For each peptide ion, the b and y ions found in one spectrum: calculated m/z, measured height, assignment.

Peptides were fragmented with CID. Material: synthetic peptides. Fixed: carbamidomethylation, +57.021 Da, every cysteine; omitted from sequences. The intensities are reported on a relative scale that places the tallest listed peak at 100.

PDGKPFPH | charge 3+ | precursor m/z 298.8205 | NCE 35
156.077 [24](y1)  199.605 [9](b4^2)  213.087 [14](b2)  248.132 [6](b5^2)  249.129 [57](y4^2)  253.130 [20](y2)  270.108 [7](b3)  313.176 [3](y5^2)  321.666 [4](b6^2)  341.687 [58](y6^2)
370.192 [7](b7^2)  398.203 [9](b4)  399.201 [100](y7^2)  400.198 [43](y3)  497.251 [31](y4)  642.325 [1](b6)

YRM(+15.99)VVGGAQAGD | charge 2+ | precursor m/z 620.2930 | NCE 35
191.066 [2](y2)  262.103 [8](y3)  320.172 [3](b2)  390.162 [12](y4)  425.716 [4](b8^2)  461.199 [5](y5)  467.207 [5](b3)  489.745 [22](b9^2)  518.221 [9](y6)  525.263 [84](b10^2)
553.774 [49](b11^2)  566.276 [27](b4)  575.242 [100](y7)  665.344 [82](b5)  674.310 [18](y8)  722.365 [13](b6)  773.379 [2](y9)  779.387 [6](b7)  850.424 [28](b8)  920.414 [7](y10)
978.483 [40](b9)  1049.520 [3](b10)

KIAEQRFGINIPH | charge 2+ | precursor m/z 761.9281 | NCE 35
242.186 [1](b2)  253.130 [25](y2)  366.214 [2](y3)  442.266 [3](b4)  477.269 [1](y8^2)  480.257 [3](y4)  541.299 [4](y9^2)  570.325 [5](b5)  579.325 [10](b10^2)  593.341 [3](y5)
605.820 [2](y10^2)  635.867 [16](b11^2)  641.339 [13](y11^2)  650.362 [5](y6)  684.393 [25](b12^2)  697.881 [16](y12^2)  726.426 [12](b6)  797.430 [4](y7)  873.494 [6](b7)  930.516 [4](b8)
953.532 [4](y8)  1043.600 [9](b9)  1081.590 [10](y9)  1157.643 [10](b10)  1210.633 [3](y10)  1270.727 [100](b11)  1281.670 [8](y11)  1367.779 [9](b12)

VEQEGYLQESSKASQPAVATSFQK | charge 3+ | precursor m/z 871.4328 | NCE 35
341.182 [13](y6^2)  357.177 [2](b3)  422.240 [3](y3)  426.235 [1](y8^2)  474.761 [22](y9^2)  486.219 [3](b4)  509.272 [6](y4)  538.790 [4](y10^2)  543.241 [3](b5)  610.320 [33](y5)
617.825 [4](y12^2)  681.357 [21](y6)  689.828 [5](b12^2)  706.304 [7](b6)  725.388 [21](y14^2)  768.862 [14](b14^2)  768.904 [8](y15^2)  780.425 [14](y7)  819.388 [9](b7)  833.426 [81](y16^2)
851.462 [10](y8)  881.418 [2](b16^2)  897.455 [7](y17^2)  916.937 [5](b17^2)  947.447 [5](b8)  948.515 [100](y9)  953.997 [10](y18^2)  966.471 [21](b18^2)  1001.989 [6](b19^2)  1035.529 [6](y19^2)
1052.513 [13](b20^2)  1064.039 [10](y20^2)  1076.573 [13](y10)  1096.029 [12](b21^2)  1128.561 [17](y21^2)  1163.521 [10](b10)  1169.563 [5](b22^2)  1192.590 [11](y22^2)  1233.593 [15](b23^2)  1234.643 [6](y12)
1250.554 [2](b11)  1257.111 [1](y23^2)  1378.649 [2](b12)  1449.770 [4](y14)  1536.802 [3](y15)  1664.776 [8](b15)  1665.844 [5](y16)

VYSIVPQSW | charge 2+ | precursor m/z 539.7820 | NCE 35
205.097 [4](y1)  292.129 [2](y2)  420.188 [1](y3)  463.255 [5](b4)  517.241 [100](y4)  562.324 [64](b5)  616.309 [6](y5)  787.435 [1](b7)  816.425 [1](y7)  874.467 [4](b8)

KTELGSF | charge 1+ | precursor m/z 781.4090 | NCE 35
230.150 [5](b2)  253.118 [8](y2)  310.140 [8](y3)  359.193 [26](b3)  423.224 [24](y4)  472.277 [59](b4)  529.298 [56](b5)  552.266 [14](y5)  616.330 [100](b6)  653.314 [28](y6)

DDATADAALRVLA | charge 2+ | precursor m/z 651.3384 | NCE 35
203.139 [3](y2)  302.098 [4](b3)  403.146 [1](b4)  458.309 [9](y4)  474.183 [1](b5)  500.793 [22](y10^2)  536.311 [6](y11^2)  550.273 [47](b11^2)  571.393 [9](y5)  589.210 [4](b6)
593.825 [5](y12^2)  606.815 [100](b12^2)  642.430 [11](y6)  713.467 [3](y7)  731.284 [4](b8)  828.494 [4](y8)  844.368 [7](b9)  899.531 [2](y9)  1000.579 [19](y10)  1099.538 [41](b11)

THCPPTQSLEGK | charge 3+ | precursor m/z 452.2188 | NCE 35
204.134 [18](y2)  239.114 [16](b2)  248.602 [1](b4^2)  267.150 [1](y5^2)  297.129 [2](b5^2)  331.179 [4](y6^2)  333.177 [5](y3)  347.652 [10](b6^2)  381.703 [2](y7^2)  399.145 [21](b3)
411.682 [14](b7^2)  430.230 [7](y8^2)  446.261 [100](y4)  478.756 [19](y9^2)  496.197 [2](b4)  511.740 [4](b9^2)  533.293 [27](y5)  558.771 [30](y10^2)  576.261 [19](b10^2)  604.772 [4](b11^2)
627.301 [4](y11^2)  661.352 [13](y6)  694.298 [3](b6)  762.399 [1](y7)  859.452 [1](y8)

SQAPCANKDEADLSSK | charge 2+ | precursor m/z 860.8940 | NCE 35
287.135 [3](b3)  321.177 [6](y3)  434.261 [16](y4)  544.218 [1](b5)  549.288 [4](y5)  615.255 [2](b6)  620.325 [7](y6)  644.267 [2](b12^2)  669.304 [5](y12^2)  700.809 [2](b13^2)
717.830 [100](y13^2)  729.298 [1](b7)  744.325 [8](b14^2)  749.368 [10](y7)  753.349 [45](y14^2)  864.395 [2](y8)  972.420 [7](b9)  992.490 [6](y9)  1101.463 [4](b10)  1106.532 [9](y10)
1172.500 [3](b11)  1177.570 [8](y11)  1287.527 [18](b12)  1337.600 [3](y12)  1400.611 [6](b13)  1434.653 [20](y13)  1487.643 [4](b14)  1505.690 [4](y14)  1574.675 [1](b15)

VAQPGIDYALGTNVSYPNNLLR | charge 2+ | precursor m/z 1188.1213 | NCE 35
401.287 [2](y3)  515.330 [1](y4)  566.330 [6](b6)  629.373 [4](y5)  681.357 [8](b7)  726.426 [100](y6)  730.896 [2](y13^2)  766.415 [3](y14^2)  844.420 [7](b8)  847.947 [3](y15^2)
889.489 [24](y7)  905.460 [4](y16^2)  915.457 [9](b9)  962.002 [2](y17^2)  976.521 [47](y8)  1028.541 [10](b10)  1039.039 [85](y19^2)  1075.589 [11](y9)  1085.563 [19](b11)  1103.069 [17](y20^2)
1290.680 [16](y11)  1300.653 [6](b13)  1347.702 [60](y12)  1399.722 [21](b14)  1460.786 [21](y13)  1486.754 [12](b15)  1531.823 [9](y14)  1649.817 [33](b16)  1694.886 [13](y15)  1809.913 [11](y16)
1974.956 [1](b19)

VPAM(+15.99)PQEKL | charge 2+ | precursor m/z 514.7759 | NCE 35
197.128 [5](b2)  259.153 [1](y4^2)  260.197 [12](y2)  268.166 [4](b3)  381.197 [2](y6^2)  389.239 [2](y3)  415.201 [17](b4)  416.715 [9](y7^2)  449.229 [40](b8^2)  465.242 [100](y8^2)
614.351 [24](y5)  640.312 [10](b6)  761.386 [7](y6)  769.355 [29](b7)  832.423 [17](y7)  897.450 [7](b8)  929.476 [8](y8)